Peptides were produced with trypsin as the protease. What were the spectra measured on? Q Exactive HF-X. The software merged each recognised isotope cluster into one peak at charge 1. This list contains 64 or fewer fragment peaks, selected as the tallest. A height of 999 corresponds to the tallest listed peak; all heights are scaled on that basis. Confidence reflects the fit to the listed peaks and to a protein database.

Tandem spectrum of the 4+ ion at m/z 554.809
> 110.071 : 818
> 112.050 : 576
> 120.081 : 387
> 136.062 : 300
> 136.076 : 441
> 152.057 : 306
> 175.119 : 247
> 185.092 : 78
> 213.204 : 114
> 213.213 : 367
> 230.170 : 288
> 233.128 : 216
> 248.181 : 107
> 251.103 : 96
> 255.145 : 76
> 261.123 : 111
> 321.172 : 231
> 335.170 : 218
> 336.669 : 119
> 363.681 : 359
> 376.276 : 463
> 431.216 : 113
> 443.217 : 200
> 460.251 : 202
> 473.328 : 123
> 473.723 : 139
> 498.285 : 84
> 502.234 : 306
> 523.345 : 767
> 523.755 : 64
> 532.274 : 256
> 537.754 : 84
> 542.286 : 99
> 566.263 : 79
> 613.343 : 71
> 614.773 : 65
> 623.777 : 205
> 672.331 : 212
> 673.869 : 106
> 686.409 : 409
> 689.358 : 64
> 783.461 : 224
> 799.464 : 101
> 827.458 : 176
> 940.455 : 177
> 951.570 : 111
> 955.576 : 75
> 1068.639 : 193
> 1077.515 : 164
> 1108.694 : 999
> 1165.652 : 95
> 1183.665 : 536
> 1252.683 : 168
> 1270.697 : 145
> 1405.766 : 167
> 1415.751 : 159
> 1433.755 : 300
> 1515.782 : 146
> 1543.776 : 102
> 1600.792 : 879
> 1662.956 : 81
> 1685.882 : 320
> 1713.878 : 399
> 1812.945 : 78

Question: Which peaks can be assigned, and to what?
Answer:
y1 +K[TMT6plex]	376.276
y2 +F	523.345
y3 +Y	686.409
y4 +P	783.461
b7	1068.639
b8 +D	1183.665
b9++ +Y	673.869
b10 +S	1433.755
b8-H2O	1165.652
b10-H2O	1415.751
a10	1405.766
F immonium	120.081
Y immonium	136.076
tag ion	230.170

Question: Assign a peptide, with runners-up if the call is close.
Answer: {"QRPSEIK[TMT6plex]DYSPYFK[TMT6plex]": "confident"}

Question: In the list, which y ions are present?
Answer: y1, y2, y3 and y4.

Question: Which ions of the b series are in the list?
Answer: b7, b8, b9 and b10.